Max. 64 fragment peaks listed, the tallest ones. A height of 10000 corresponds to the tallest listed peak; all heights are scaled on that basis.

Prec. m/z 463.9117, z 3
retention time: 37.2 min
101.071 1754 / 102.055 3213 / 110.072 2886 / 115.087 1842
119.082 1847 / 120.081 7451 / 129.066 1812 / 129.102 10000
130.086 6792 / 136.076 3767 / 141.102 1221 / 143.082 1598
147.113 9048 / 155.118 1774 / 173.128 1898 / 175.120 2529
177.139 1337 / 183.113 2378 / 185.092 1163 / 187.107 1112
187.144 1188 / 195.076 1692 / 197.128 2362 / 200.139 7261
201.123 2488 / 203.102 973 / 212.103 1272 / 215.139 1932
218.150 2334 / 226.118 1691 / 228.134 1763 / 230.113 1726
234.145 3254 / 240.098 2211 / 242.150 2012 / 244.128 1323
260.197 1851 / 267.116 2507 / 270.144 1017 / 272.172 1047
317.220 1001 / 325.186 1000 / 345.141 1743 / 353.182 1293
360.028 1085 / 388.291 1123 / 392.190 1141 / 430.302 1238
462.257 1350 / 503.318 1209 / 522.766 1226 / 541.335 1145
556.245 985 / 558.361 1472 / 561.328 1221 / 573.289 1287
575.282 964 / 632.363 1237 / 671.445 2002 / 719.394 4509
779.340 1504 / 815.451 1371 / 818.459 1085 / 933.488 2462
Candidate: NLTQDVSEDKLK, 99%
PTMs: none; Precursor error: -1.0 ppm; Explained intensity: 41%; Backbone bonds with an ion: 9 of 11; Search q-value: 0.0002; Neutral mass: 1388.713 Da; Residues the ladder does not order: N1-L2, T3-Q4
Interpreted peaks:
129.102 → y1-H2O
147.113 → y1
200.139 → a2
130.086 → y1-NH3
719.394 → y6
102.055 → imm. E
933.488 → y8
260.197 → y2
228.134 → b2
101.071 → imm. Q
345.141 → internal-TQD
573.289 → y10-NH3++
632.363 → y5
522.766 → y9-NH3++
503.318 → y4
388.291 → y3
818.459 → y7

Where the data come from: Derived from Drosophila melanogaster. enzyme=trypsin. Peptides were fragmented with HCD and the spectra were recorded on Q Exactive.